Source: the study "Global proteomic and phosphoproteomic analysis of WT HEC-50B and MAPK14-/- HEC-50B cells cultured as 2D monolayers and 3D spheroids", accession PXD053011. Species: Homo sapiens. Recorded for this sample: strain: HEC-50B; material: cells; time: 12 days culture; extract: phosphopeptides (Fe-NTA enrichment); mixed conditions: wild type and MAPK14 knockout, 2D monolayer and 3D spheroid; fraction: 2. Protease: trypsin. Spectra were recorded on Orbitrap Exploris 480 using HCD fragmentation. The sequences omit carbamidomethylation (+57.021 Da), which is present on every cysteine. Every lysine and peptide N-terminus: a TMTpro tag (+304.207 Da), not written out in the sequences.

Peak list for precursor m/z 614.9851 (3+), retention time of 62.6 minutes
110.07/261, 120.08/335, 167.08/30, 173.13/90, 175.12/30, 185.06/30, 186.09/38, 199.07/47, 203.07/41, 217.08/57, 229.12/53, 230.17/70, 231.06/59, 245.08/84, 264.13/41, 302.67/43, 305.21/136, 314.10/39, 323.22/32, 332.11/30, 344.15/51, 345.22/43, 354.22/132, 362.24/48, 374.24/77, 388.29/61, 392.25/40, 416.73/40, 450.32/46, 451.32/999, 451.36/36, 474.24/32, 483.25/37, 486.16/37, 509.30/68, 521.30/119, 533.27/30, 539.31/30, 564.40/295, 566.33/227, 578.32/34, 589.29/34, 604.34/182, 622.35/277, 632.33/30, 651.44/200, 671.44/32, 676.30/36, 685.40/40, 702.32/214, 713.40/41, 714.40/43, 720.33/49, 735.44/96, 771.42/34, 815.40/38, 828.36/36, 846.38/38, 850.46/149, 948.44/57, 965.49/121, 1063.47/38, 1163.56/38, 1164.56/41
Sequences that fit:
* SFT[+79.9663]LDDESLK | favoured
* S[+79.9663]FTLDDESLK | outside chance
Localization is not certain.
From protein: Proline and serine-rich protein 2 (PROSER2, Q86WR7)
Position in protein: 43-52
Protein's organism: Homo sapiens
Ion assignments (top candidate): 120.08: imm. F | 199.07: int(ES-H2O) | 203.07: int(DD-CO) | 217.08: int(ES) | 229.12: int(LD) | 231.06: int(DD) | 245.08: int(DE) | 305.21: tag ion | 314.10: int(DES-H2O) | 332.11: int(DES) | 344.15: int(LDD) | 392.25: b1 | 451.32: y1 | 521.30: b2-H2O | 539.31: b2 | 564.40: y2 | 622.35: b3-H3PO4 | 651.44: y3 | 702.32: b3-H2O | 720.33: b3 | 735.44: b4-H3PO4 | 815.40: b4-H2O | 850.46: b5-H3PO4 | 948.44: b5 | 965.49: b6-H3PO4 | 1063.47: b6